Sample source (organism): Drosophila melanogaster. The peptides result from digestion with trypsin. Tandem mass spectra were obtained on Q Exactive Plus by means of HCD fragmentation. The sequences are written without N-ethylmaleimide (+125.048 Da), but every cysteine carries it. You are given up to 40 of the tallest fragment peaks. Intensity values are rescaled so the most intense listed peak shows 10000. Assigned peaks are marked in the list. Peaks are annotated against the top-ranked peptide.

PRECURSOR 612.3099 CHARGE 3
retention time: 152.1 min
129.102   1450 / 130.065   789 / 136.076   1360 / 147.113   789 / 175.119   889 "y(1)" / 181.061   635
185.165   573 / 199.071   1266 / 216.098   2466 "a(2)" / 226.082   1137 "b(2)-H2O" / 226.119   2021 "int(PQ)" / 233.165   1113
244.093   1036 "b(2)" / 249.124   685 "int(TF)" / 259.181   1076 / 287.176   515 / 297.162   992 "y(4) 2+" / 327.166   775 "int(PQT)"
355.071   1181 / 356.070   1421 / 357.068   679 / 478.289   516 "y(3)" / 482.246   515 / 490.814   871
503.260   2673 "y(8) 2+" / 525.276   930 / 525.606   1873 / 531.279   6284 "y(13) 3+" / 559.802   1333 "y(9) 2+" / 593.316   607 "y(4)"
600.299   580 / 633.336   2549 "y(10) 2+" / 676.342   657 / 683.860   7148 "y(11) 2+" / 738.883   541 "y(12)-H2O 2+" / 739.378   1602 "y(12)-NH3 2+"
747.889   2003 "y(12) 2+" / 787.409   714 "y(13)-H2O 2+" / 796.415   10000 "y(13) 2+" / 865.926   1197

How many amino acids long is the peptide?
15 amino acid residues.

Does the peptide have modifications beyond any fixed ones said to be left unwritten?
No reportable modification.

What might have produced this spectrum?
NEPQTFLPSIDDRFR
Confidence: 99%